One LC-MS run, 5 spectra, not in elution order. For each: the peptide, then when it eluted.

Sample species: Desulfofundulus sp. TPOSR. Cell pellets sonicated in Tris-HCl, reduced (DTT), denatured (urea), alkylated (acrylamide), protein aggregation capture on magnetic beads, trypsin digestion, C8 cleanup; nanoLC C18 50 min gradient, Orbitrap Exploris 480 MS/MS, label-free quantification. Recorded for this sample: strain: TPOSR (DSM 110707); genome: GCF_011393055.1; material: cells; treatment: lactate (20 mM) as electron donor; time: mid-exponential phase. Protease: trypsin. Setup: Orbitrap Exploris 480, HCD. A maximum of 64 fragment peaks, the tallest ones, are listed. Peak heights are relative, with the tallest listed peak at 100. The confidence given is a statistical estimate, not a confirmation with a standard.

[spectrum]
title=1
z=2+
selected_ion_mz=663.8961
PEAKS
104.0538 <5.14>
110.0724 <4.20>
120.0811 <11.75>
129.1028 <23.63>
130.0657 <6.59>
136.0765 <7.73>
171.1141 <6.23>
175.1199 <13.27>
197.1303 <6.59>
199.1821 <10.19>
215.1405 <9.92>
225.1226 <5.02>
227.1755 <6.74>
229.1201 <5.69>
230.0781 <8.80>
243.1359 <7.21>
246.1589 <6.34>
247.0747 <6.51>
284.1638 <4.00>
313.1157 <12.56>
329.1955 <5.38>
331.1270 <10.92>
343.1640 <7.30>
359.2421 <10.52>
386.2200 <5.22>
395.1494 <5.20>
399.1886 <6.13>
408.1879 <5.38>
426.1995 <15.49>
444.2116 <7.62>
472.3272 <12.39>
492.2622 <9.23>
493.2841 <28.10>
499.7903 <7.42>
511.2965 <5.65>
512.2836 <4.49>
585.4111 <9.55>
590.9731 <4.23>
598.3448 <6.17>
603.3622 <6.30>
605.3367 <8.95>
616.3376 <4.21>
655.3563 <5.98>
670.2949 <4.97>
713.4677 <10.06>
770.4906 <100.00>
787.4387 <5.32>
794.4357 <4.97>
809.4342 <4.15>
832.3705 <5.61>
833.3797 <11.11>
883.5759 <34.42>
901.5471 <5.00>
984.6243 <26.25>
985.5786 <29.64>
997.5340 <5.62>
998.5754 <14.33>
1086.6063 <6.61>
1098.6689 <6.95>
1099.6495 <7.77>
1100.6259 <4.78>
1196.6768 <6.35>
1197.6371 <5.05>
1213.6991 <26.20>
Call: IN(+0.98)NTIGQILLAR, high
Annotation:
171.1141: IG internal
175.1199: y1
197.1303: TI-H2O internal
199.1821: IL-CO internal
215.1405: TI internal
227.1755: IL internal
229.1201: b2
230.0781: N(+0.98)N internal
246.1589: y2
313.1157: N(+0.98)NT-H2O internal
331.1270: N(+0.98)NT internal
343.1640: b3
359.2421: y3
426.1995: b4-H2O
444.2116: b4
472.3272: y4
585.4111: y5
598.3448: y11-H2O²⁺
713.4677: y6
770.4906: y7
883.5759: y8
984.6243: y9
1098.6689: y10
1196.6768: y11-NH3
1213.6991: y11
tR = 38.2 min

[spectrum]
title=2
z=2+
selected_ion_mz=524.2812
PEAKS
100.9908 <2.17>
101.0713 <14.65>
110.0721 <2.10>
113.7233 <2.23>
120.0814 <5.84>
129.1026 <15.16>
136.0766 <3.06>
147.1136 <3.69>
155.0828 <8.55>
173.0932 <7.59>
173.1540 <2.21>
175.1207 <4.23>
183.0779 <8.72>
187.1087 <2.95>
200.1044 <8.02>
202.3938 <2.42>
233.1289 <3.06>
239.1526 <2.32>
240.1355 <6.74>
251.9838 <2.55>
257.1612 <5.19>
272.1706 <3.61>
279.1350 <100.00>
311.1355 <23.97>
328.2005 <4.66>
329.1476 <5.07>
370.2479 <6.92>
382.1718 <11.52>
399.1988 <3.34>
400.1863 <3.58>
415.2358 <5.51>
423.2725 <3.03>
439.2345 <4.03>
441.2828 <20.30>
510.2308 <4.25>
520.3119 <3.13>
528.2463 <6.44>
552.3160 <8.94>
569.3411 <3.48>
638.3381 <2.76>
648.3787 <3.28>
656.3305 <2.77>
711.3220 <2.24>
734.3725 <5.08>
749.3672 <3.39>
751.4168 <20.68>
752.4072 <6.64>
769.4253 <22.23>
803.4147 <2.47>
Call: EAQAQKIPY, very high
Annotation:
101.0713: imm. Q
136.0766: imm. Y
173.0932: a2
183.0779: b2-H2O
200.1044: AQ internal
257.1612: QK internal
279.1350: y2
311.1355: b3-H2O
328.2005: AQK internal
329.1476: b3
370.2479: QKI internal
382.1718: b4-H2O
399.1988: AQAQ internal
400.1863: b4
441.2828: AQKI internal
510.2308: b5-H2O
520.3119: y4
528.2463: b5
638.3381: b6-H2O
648.3787: y5
656.3305: b6
751.4168: b7-H2O
752.4072: b7-NH3
769.4253: b7
tR = 18.2 min

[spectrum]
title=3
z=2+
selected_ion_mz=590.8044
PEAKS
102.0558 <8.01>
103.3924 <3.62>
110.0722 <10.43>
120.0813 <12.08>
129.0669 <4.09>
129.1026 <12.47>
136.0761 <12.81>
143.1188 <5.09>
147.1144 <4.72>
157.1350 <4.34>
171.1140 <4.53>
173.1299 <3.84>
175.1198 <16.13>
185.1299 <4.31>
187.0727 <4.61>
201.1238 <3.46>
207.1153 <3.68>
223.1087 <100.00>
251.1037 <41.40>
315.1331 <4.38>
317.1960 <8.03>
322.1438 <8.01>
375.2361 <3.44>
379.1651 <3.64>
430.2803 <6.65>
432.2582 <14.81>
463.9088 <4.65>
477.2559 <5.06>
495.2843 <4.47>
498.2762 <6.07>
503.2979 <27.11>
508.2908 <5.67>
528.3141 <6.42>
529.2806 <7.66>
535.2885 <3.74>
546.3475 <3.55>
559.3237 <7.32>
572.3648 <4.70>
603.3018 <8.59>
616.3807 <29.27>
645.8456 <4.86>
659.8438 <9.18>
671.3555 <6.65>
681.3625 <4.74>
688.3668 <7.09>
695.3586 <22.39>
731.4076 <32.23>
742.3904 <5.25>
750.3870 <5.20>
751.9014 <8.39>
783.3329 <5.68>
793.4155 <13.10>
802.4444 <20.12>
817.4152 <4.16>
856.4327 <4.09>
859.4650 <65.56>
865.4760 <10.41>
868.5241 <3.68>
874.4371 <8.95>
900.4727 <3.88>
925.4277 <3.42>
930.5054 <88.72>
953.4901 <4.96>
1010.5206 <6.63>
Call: SYAGADLAGSLR, very high
Annotation:
129.0669: AG internal
136.0761: imm. Y
157.1350: LA-CO internal
173.1299: SL-CO internal
175.1198: y1
185.1299: LA internal
187.0727: AD internal
201.1238: SL internal
223.1087: a2
251.1037: b2
315.1331: AGAD internal
322.1438: b3
375.2361: y3
379.1651: b4
432.2582: y4
503.2979: y5
616.3807: y6
731.4076: y7
802.4444: y8
859.4650: y9
930.5054: y10
tR = 24.8 min

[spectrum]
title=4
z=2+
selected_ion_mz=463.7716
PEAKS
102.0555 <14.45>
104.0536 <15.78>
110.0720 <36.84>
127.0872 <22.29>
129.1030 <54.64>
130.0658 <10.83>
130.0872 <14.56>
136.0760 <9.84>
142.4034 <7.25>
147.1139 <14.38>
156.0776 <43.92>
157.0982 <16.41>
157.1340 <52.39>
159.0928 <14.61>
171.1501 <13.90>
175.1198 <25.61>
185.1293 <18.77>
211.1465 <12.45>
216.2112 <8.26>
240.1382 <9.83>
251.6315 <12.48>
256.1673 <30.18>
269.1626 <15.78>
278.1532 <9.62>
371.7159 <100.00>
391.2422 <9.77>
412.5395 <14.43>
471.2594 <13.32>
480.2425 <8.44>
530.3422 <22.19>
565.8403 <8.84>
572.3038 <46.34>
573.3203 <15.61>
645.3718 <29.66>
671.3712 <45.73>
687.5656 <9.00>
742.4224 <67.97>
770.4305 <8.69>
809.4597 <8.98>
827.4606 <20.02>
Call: VGVVTTTLH, very high
Annotation:
110.0720: imm. H
129.1030: a2
156.0776: y1
157.0982: b2
256.1673: b3
269.1626: y2
471.2594: y4
572.3038: y5
671.3712: y6
809.4597: y8-H2O
827.4606: y8
tR = 18.4 min

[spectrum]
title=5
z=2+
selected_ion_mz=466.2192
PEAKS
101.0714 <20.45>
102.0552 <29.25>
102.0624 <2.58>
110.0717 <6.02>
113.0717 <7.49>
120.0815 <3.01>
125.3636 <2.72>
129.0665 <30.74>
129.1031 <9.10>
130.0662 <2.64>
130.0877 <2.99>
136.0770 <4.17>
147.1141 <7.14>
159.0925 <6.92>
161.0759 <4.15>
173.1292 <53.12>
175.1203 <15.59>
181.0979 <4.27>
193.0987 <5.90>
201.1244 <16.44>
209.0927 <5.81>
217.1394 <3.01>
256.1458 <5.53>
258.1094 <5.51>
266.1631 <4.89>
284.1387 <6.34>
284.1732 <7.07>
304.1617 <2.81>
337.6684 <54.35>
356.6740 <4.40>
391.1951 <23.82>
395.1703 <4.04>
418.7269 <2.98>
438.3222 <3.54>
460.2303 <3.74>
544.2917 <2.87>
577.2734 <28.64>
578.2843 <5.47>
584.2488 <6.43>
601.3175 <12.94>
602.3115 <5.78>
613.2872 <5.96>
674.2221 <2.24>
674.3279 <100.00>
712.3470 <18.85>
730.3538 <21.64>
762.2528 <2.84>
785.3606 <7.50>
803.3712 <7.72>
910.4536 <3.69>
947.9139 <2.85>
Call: GAEPWSER, very high
Annotation:
101.0714: a2
102.0552: imm. E
129.0665: b2
159.0925: imm. W
175.1203: y1
256.1458: PW-CO internal
258.1094: b3
284.1387: PW internal
304.1617: y2
337.6684: y5²⁺
391.1951: y3
577.2734: y4
674.3279: y5
785.3606: y6-H2O
803.3712: y6
tR = 18.7 min